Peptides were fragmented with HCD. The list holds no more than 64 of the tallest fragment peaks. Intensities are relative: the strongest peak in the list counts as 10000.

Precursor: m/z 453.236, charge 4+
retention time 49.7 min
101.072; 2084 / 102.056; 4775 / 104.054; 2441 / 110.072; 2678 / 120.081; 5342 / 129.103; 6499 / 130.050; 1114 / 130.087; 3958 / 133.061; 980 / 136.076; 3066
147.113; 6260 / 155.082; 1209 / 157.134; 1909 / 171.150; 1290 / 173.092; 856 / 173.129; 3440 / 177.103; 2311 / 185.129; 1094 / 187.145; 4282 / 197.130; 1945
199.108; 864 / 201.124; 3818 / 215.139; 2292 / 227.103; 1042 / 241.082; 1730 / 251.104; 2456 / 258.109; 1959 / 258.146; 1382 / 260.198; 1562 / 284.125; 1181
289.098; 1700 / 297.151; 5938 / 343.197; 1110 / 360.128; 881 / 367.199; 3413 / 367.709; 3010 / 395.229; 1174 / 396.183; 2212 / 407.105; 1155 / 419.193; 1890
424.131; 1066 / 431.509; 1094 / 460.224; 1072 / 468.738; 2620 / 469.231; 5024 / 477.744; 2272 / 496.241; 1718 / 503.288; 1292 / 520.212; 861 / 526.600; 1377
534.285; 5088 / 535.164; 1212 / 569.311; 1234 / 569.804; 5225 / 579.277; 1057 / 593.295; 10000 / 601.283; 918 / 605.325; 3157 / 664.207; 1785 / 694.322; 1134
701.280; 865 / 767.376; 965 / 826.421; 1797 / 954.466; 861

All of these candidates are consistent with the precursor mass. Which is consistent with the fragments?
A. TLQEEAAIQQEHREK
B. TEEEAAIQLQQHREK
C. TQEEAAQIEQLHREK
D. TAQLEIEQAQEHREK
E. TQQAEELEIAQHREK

Candidate A. Looking at matched b and y ions, we get 11 for A, 2 for B, 2 for C, 4 for D and 2 for E.

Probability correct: 99%
Identified fragments: 147.113 y1 +K, 569.311 y4 +HRE, 826.421 y6 +QE, 954.466 y7 +Q, 477.744 y7++, 534.285 y8++ +I, 569.804 y9++ +A, 605.325 y10++ +A, 215.139 b2 +TL, 343.197 b3 +Q, 601.283 b5 +EE, 129.103 y1-H2O, 130.087 y1-NH3, 258.146 y2-H2O, 468.738 y7-H2O++, 469.231 y7-NH3++, 197.130 b2-H2O, 187.145 a2, 101.072 imm(Q), 102.056 imm(E), 110.072 imm(H)